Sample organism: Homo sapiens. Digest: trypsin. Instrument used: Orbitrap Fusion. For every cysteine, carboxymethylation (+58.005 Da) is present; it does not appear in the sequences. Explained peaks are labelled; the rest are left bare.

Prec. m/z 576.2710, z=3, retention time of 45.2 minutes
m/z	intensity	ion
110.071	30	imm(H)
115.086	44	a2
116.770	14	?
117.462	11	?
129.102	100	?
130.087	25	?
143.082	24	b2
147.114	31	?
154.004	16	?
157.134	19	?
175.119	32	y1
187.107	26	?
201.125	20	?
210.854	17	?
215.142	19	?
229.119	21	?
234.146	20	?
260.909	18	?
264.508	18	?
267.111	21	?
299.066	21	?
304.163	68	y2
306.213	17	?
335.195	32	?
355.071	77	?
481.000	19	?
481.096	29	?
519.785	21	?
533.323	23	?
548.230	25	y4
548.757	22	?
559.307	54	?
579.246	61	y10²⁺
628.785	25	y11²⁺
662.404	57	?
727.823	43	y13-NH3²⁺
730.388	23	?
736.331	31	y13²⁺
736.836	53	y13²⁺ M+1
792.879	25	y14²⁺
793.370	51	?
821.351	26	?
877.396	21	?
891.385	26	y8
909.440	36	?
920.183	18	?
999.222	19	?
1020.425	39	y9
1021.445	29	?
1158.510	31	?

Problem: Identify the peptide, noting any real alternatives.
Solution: AALNTVHEANGTEDER
Estimated confidence: 0.99
Runners-up: none in contention